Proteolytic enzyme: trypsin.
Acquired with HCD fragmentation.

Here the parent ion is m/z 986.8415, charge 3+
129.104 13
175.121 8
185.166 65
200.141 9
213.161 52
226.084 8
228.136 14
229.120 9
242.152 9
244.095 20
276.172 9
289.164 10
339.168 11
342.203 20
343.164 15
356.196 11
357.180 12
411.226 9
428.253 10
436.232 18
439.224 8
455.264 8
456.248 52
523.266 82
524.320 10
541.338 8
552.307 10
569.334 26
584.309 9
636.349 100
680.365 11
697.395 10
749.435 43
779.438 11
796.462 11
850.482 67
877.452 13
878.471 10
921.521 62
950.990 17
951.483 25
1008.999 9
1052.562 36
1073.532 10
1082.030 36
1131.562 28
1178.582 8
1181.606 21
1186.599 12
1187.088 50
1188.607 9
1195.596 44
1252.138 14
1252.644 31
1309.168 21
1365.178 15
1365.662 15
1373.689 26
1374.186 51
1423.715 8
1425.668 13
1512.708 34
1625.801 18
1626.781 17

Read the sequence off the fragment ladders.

Precursor m/z 986.8415 at 3+ works out to 2957.503 Da neutral mass.

From a start of water plus a proton (19.018), the y ions read from the C-terminal end:
y1 175.121: +156.103 = R
y2 289.164: +114.043 = N
y3 436.232: +147.068 = F
y4 523.266: +87.034 = S
y5 636.349: +113.083 = L/I
y6 749.435: +113.086 = L/I
y7 850.482: +101.047 = T
y8 921.521: +71.039 = A
y9 1052.562: +131.041 = M
y10 1181.606: +129.044 = E
y12 1425.668: +244.062 = a gap (could be D + E, in either order)
y13 1512.708: +87.040 = S
y14 1625.801: +113.093 = L/I
Subtracting the last y ion from MH+: 1332.71 = a gap that this step does not resolve

The b series goes from the N-terminus, and its starting value is a proton (1.007):
b2 213.161: +212.154 = a gap (could be L/I + V, in either order)
b3 342.203: +129.042 = E
b4 456.248: +114.045 = N
b5 569.334: +113.086 = L/I
b6 697.395: +128.061 = Q
b7 796.462: +99.067 = V

From b 796.462, y 1625.801 and the neutral mass: 537.25 = a gap that this step does not resolve

From these steps alone: [212.154]ENLQV[537.25]LS[244.062]EMATLLSFNR. L is written for L/I.

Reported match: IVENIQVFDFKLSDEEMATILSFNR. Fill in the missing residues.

Gap 212.154 -> IV (212.152)
Gap 537.25 -> FDFK (537.259)
Gap 244.062 -> DE (244.070)
Whole peptide: calculated 2957.484 Da, measured 2957.503.

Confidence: 0.99
Annotated peaks: y1 at 175.121; a2 at 185.166; NI-CO internal at 200.141; b2 at 213.161; EN-H2O internal at 226.084; NI internal at 228.136; VE internal at 229.120; IQ internal at 242.152; EN internal at 244.095; FK internal at 276.172; y2 at 289.164; ENI-H2O internal at 339.168; b3 at 342.203; VEN internal at 343.164; NIQ internal at 356.196; ENI internal at 357.180; a4 at 428.253; y3 at 436.232; b4-NH3 at 439.224; NIQV internal at 455.264; b4 at 456.248; y4 at 523.266; a5 at 541.338; b5-NH3 at 552.307; b5 at 569.334; y5 at 636.349; b6-NH3 at 680.365; b6 at 697.395; y6 at 749.435; b7-NH3 at 779.438; b7 at 796.462; y7 at 850.482; y15^2+ at 877.452; y8 at 921.521; y16^2+ at 950.990; y16^2+ isotope at 951.483; y9 at 1052.562; y18^2+ at 1082.030; y19^2+ at 1131.562; y10 at 1181.606; y20-H2O^2+ at 1186.599; y20-NH3^2+ at 1187.088; b10-NH3 at 1188.607; y20^2+ at 1195.596; y21^2+ at 1252.138; y21^2+ isotope at 1252.644; y22^2+ at 1309.168; y23-NH3^2+ at 1365.178; y23^2+ at 1373.689; y23^2+ isotope at 1374.186; y12 at 1425.668; y13 at 1512.708; y14 at 1625.801